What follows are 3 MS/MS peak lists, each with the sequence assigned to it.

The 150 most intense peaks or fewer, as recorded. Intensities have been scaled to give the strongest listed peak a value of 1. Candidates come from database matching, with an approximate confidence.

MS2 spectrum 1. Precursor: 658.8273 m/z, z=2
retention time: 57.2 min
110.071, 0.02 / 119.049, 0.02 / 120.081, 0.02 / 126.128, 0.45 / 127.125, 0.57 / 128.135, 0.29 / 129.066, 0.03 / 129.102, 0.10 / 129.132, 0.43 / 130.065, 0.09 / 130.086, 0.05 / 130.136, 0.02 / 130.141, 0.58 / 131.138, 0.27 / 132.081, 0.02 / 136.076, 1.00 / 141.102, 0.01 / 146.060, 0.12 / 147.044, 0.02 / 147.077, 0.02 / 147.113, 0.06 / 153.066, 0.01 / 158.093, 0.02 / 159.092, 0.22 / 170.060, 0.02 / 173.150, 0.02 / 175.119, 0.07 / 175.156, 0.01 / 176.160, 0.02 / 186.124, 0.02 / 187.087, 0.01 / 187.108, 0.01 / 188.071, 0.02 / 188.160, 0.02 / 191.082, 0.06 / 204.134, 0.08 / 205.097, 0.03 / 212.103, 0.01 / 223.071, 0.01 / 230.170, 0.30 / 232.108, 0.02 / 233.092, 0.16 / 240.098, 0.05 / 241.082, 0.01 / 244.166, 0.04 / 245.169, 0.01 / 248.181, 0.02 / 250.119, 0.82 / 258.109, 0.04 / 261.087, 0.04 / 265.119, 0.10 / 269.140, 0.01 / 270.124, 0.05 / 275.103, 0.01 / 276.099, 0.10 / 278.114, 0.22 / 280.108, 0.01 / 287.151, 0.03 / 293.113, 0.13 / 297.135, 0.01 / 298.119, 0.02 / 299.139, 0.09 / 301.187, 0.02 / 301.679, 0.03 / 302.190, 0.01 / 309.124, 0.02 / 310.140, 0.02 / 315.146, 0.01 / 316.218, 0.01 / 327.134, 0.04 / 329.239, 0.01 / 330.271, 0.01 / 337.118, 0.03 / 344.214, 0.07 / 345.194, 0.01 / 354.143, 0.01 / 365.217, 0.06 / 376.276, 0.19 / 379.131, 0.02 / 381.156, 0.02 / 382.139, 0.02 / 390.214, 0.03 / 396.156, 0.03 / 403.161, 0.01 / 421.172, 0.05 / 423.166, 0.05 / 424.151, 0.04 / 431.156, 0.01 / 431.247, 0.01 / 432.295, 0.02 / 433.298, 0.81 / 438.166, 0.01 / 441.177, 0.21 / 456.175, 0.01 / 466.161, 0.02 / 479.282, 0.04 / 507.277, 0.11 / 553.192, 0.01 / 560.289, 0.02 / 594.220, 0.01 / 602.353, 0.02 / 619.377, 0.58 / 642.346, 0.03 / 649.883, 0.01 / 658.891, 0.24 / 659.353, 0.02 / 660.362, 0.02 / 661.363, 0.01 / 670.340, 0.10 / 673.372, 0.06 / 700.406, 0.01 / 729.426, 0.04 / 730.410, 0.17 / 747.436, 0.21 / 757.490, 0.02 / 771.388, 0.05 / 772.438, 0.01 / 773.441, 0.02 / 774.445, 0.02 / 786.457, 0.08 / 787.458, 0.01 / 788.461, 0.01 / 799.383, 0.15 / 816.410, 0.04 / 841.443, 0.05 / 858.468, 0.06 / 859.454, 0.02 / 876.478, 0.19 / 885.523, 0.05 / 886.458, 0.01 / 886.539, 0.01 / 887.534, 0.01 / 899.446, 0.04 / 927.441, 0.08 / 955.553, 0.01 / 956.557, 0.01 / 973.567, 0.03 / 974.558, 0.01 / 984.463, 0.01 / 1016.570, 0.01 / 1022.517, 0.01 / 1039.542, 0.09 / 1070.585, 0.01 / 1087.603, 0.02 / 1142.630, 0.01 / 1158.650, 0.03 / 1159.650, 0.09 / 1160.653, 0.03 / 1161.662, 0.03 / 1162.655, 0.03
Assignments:
126.128,reporter ion
127.125,reporter ion
128.135,reporter ion
129.132,reporter ion
130.136,reporter ion
130.141,reporter ion
131.138,reporter ion
136.076,Imm-Y
159.092,Imm-W
230.170,cleaved tag
240.098,internal EQ-H2O
250.119,a2+
258.109,internal EQ
261.087,b2-NH3+
265.119,internal YE-CO
275.103,internal YE-H2O
278.114,b2+
287.151,internal QW-CO
293.113,internal YE
299.139,internal YY-CO
315.146,internal QW
327.134,internal YY
376.276,y1+
403.161,internal YEQ-H2O
421.172,internal YEQ
423.166,b3-H2O+
424.151,b3-NH3+
433.298,y2+
438.166,internal YYE-H2O
441.177,b3+
456.175,internal YYE
553.192,b4-NH3+
602.353,y3-NH3+
619.377,y3+
729.426,y4-H2O+
730.410,y4-NH3+
747.436,y4+
858.468,y5-H2O+
859.454,y5-NH3+
876.478,y5+
1022.517,y6-NH3+
1039.542,y6+
Top candidate: NYYEQWGK(tmt) (99%)

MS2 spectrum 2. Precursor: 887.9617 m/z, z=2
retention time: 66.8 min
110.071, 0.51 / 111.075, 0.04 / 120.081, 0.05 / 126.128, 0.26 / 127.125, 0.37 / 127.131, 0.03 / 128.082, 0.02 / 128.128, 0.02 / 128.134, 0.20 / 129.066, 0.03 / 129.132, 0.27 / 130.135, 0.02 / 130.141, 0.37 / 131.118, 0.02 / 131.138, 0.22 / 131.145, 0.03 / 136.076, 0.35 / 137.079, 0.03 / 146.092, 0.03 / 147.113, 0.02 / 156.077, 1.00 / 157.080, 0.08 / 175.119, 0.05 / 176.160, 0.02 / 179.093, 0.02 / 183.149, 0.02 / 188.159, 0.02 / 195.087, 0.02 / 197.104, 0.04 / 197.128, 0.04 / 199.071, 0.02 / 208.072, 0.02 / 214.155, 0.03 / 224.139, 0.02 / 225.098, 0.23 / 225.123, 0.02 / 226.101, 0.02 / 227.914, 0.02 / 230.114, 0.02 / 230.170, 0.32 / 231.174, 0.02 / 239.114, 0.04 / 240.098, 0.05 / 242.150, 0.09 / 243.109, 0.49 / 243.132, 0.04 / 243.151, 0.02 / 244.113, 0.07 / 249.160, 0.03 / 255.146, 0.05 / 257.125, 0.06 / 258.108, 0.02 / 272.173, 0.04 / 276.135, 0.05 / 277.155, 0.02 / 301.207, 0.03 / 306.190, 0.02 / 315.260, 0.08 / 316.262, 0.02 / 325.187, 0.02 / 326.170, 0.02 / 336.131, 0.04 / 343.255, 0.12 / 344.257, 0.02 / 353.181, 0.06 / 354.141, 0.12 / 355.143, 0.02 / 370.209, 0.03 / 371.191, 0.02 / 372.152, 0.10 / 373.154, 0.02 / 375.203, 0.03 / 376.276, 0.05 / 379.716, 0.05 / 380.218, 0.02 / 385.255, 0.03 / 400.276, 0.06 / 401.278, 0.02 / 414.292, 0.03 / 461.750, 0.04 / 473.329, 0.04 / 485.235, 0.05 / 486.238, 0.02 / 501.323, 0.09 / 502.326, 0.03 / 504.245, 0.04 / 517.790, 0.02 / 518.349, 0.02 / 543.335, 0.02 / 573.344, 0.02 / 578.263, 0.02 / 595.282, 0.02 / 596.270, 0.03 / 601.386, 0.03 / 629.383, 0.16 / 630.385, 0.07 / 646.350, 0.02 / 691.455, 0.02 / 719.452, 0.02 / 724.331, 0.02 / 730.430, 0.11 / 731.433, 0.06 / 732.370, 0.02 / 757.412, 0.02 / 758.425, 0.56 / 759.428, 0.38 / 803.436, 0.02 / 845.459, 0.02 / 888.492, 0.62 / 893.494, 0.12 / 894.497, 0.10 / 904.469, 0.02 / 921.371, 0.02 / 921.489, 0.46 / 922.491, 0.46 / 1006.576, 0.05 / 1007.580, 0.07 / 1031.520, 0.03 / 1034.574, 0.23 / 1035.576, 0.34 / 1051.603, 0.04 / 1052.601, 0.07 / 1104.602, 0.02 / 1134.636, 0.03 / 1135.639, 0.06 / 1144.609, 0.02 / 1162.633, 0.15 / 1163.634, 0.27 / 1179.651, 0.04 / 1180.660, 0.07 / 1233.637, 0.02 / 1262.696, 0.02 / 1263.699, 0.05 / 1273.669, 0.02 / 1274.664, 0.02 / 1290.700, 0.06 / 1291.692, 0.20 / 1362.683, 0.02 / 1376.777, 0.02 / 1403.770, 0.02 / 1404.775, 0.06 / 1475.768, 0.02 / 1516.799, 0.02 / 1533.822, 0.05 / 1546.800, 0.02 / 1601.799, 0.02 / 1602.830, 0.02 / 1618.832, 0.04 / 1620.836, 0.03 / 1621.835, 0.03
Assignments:
110.071,Imm-H
111.075,Imm-H isotope
126.128,reporter ion
127.125,reporter ion
127.131,reporter ion
128.128,reporter ion
128.134,reporter ion
129.132,reporter ion
130.135,reporter ion
130.141,reporter ion
131.138,reporter ion
131.145,reporter ion
136.076,Imm-Y
137.079,Imm-Y isotope
156.077,y1+
157.080,y1+ isotope
214.155,internal LQ-CO
225.098,y2-H2O+
226.101,y2-H2O+ isotope
230.114,internal TQ
230.170,cleaved tag
231.174,cleaved tag isotope
240.098,internal QE-H2O
242.150,internal LQ
243.109,y2+
243.151,internal LQ isotope
244.113,y2+ isotope
249.160,internal YL-CO
257.125,internal QQ
258.108,internal QE
277.155,internal YL
315.260,a1+
316.262,a1+ isotope
343.255,b1+
344.257,b1+ isotope
353.181,internal QLE-H2O
354.141,y3-H2O+
355.143,y3-H2O+ isotope
370.209,internal LQQ
371.191,internal QLE
372.152,y3+
373.154,y3+ isotope
400.276,b2+
401.278,b2+ isotope
473.329,a3+
485.235,y4+
486.238,y4+ isotope
501.323,b3+
502.326,b3+ isotope
595.282,y5-H2O+
596.270,y5-NH3+
601.386,a4+
629.383,b4+
630.385,b4+ isotope
724.331,y6-NH3+
730.430,a5+
731.433,a5+ isotope
758.425,b5+
759.428,b5+ isotope
893.494,a6+
894.497,a6+ isotope
904.469,b6-NH3+
921.489,b6+
922.491,b6+ isotope
1006.576,a7+
1007.580,a7+ isotope
1034.574,b7+
1134.636,a8+
1162.633,b8+
1262.696,a9+
1273.669,b9-NH3+
1274.664,b9-NH3+ isotope
1290.700,b9+
1403.770,b10+
1602.830,b12-NH3+
Top candidate: (tmt)-LGTQEYLQQLESH (99%)

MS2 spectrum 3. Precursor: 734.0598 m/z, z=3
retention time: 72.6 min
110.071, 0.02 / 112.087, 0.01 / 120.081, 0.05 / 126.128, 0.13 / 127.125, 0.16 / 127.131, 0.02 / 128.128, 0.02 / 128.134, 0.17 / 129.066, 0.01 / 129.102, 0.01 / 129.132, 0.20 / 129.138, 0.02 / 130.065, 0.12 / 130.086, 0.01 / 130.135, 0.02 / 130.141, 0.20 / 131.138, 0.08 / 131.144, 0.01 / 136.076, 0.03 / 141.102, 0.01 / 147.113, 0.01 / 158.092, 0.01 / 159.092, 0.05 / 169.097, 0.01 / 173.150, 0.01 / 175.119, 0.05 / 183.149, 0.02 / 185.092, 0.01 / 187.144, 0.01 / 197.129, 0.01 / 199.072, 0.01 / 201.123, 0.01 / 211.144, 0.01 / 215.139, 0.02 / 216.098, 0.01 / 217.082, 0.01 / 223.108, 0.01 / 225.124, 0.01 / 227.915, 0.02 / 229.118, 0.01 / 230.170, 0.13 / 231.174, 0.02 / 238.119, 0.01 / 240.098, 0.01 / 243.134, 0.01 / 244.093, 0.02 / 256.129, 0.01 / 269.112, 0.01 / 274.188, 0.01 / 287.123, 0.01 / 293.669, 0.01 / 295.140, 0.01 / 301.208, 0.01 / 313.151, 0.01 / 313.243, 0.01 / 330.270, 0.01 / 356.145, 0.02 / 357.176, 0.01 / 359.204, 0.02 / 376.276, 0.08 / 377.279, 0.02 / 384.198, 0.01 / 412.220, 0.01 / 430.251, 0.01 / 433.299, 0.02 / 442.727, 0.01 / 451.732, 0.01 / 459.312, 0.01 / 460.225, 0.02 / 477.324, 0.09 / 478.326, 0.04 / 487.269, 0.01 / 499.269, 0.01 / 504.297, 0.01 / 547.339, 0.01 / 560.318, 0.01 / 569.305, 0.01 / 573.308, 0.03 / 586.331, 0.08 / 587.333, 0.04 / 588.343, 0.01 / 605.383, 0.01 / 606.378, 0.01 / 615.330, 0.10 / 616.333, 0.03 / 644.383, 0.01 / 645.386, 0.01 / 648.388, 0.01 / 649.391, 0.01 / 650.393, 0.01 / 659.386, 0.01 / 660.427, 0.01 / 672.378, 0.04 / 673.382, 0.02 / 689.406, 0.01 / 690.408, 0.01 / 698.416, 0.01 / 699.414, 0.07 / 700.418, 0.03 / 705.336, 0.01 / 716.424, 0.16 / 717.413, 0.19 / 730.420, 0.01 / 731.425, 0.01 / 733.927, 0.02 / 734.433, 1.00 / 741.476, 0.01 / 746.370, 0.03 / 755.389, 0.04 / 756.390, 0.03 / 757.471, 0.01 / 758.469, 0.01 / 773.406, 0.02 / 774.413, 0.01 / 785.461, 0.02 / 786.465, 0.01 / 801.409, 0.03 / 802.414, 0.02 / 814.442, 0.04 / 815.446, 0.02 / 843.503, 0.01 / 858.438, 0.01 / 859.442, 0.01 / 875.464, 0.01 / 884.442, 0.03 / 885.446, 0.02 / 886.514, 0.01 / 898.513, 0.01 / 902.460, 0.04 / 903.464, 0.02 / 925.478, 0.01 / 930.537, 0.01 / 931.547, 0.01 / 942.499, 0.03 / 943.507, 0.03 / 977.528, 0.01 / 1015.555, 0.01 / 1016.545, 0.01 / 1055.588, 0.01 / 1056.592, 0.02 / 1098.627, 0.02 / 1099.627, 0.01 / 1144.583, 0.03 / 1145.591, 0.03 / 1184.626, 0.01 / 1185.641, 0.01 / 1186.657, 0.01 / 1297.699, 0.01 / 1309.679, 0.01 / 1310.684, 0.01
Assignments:
112.087,Imm-R-NH3
126.128,reporter ion
127.125,reporter ion
127.131,reporter ion
128.128,reporter ion
128.134,reporter ion
129.132,reporter ion
129.138,reporter ion
130.135,reporter ion
130.141,reporter ion
131.138,reporter ion
131.144,reporter ion
158.092,y1-NH3+
159.092,Imm-W
175.119,y1+
230.170,cleaved tag
231.174,cleaved tag isotope
274.188,y2+
293.669,y5++
295.140,internal PSQ-H2O
301.208,b1+
313.151,internal PSQ
357.176,internal IQD
412.220,internal PSQV
430.251,b2+
487.269,b3+
569.305,y5-NH3+
586.331,y5+
587.333,a4+
615.330,b4+
616.333,b4+ isotope
699.414,y6+
700.418,y6+ isotope
801.409,b5+
802.414,b5+ isotope
814.442,y7+
815.446,y7+ isotope
884.442,b6-H2O+
885.446,b6-H2O+ isotope
902.460,b6+
903.464,b6+ isotope
925.478,y8-NH3+
942.499,y8+
943.507,y8+ isotope
1055.588,y9+
1056.592,y9+ isotope
1144.583,b8+
1145.591,b8+ isotope
1184.626,y10+
Top candidate: (tmt)-AEGQWTLEIQDLPSQVR with an M+1 precursor (99%)

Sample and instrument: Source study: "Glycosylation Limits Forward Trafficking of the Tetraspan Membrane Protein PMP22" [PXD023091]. Organism(s): Homo sapiens. Experimental condition: strain: HEK293; material: cell lysate; treatment: anti-myc co-immunoprecipitation (PMP22 bait); extract: anti-myc immunoprecipitate; method: TMT 6-plex, MudPIT LC-MS/MS. The protease used was trypsin. Method used for fragmentation: HCD.